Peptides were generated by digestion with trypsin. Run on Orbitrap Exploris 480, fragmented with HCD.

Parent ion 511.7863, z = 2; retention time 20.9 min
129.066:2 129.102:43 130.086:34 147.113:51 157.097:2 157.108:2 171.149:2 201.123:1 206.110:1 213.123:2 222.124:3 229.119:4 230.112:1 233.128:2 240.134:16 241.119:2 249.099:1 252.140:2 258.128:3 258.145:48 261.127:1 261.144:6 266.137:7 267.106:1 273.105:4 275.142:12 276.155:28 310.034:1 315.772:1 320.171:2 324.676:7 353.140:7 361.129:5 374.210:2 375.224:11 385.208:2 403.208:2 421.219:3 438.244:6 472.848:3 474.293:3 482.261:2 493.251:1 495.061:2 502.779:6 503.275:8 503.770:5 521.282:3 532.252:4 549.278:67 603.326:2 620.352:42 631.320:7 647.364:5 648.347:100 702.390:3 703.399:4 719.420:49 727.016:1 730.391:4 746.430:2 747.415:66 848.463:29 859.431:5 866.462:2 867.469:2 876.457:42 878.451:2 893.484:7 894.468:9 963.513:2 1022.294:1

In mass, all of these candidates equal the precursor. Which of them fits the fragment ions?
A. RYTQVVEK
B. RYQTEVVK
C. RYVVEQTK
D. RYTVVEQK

Result: A, RYTQVVEK.

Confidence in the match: very strong
Explained peaks: {"y(1)-H2O": 129.102, "y(1)-NH3": 130.086, "y(1)": 147.113, "int. VE-CO": 201.123, "int. VE": 229.119, "int. TQ": 230.112, "y(2)-H2O": 258.145, "b(4)-H2O++": 266.137, "b(4)++": 275.142, "y(2)": 276.155, "b(2)": 320.171, "b(5)++": 324.676, "b(6)++": 374.210, "y(3)": 375.224, "b(3)-H2O": 403.208, "b(3)": 421.219, "y(4)": 474.293, "parent-H2O++": 502.779, "parent-NH3++": 503.275, "a(4)": 521.282, "b(4)-NH3": 532.252, "b(4)": 549.278, "a(5)": 620.352, "b(5)-NH3": 631.320, "b(5)": 648.347, "y(6)": 703.399, "a(6)": 719.420, "b(6)-NH3": 730.391, "b(6)": 747.415, "a(7)": 848.463, "b(7)-NH3": 859.431, "y(7)": 866.462, "y(7) isotope": 867.469, "b(7)": 876.457}